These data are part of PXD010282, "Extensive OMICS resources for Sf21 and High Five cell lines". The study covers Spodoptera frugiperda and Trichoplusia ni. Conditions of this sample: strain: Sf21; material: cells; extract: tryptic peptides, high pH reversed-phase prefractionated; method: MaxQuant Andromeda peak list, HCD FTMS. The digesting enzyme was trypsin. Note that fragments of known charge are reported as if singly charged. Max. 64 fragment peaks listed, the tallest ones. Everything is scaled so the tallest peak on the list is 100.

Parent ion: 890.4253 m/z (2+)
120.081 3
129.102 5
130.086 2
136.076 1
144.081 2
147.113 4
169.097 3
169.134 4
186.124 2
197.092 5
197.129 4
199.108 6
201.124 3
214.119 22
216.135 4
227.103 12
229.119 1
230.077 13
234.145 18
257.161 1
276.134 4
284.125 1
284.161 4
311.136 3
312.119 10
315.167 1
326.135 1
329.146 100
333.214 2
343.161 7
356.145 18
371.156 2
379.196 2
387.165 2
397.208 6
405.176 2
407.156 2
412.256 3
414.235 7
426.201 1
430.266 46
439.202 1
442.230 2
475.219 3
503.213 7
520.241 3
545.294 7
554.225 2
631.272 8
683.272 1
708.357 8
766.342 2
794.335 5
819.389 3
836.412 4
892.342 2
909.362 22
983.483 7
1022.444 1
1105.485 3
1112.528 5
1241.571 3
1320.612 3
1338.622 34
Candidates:
- VNDLPEEFQYDPVSK (high)
Modified residues: none
Molecular formula: C80H118N18O28
Precursor mass error: -0.1 ppm
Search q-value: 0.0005
Order not shown by the fragments: V1-N2
Assigned peaks: 147.113 (y1), 234.145 (y2), 333.214 (y3), 430.266 (y4), 545.294 (y5), 708.357 (y6), 836.412 (y7), 983.483 (y8), 1112.528 (y9), 1241.571 (y10), 1338.622 (y11), 214.119 (b2), 329.146 (b3), 442.230 (b4), 129.102 (y1-H2O), 130.086 (y1-NH3), 216.135 (y2-H2O), 412.256 (y4-H2O), 819.389 (y7-NH3), 1320.612 (y11-H2O), 197.092 (b2-NH3), 311.136 (b3-H2O), 312.119 (b3-NH3), 186.124 (a2), 414.235 (a4), 169.134 (internal PV-CO), 197.129 (internal PV), 199.108 (internal PE-CO), 201.124 (internal DL-CO), 227.103 (internal PE), 229.119 (internal DL), 230.077 (internal ND), 276.134 (internal FQ), 284.161 (internal PVS), 343.161 (internal NDL), 356.145 (internal PEE), 387.165 (internal EFQ-H2O), 405.176 (internal EFQ), 407.156 (internal QYD), 475.219 (internal YDPV), 503.213 (internal PEEF), 554.225 (internal FQYD), 631.272 (internal PEEFQ), 794.335 (internal PEEFQY), 120.081 (Imm-F), 136.076 (Imm-Y)